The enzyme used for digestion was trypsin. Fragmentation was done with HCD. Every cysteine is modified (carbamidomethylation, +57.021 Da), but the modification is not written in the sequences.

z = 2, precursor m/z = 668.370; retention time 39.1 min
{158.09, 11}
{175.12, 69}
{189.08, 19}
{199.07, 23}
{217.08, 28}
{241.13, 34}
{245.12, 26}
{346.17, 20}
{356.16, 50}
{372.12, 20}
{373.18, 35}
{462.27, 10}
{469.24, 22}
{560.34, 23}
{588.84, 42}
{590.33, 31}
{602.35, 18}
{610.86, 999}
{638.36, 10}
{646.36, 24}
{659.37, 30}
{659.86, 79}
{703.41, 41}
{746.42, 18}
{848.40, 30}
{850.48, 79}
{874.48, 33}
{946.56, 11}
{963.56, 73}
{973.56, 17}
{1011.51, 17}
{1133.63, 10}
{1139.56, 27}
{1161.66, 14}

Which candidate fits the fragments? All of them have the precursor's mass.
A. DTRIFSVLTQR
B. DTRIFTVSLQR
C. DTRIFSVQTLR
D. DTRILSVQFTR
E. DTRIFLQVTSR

Answer: E, DTRIFLQVTSR.

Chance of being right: 0.99
Fragment matches: 610.86 is y10++, 850.48 is y7, 659.86 is precursor-NH3++, 963.56 is y8, 175.12 is y1, 356.16 is b3-NH3, 703.41 is y6, 373.18 is b3, 874.48 is b7, 590.33 is y5, 659.37 is precursor-H2O++, 217.08 is b2, 245.12 is y2-NH3, 199.07 is b2-H2O, 560.34 is y9++, 469.24 is b4-NH3, 189.08 is a2, 746.42 is b6, 158.09 is y1-NH3, 462.27 is y4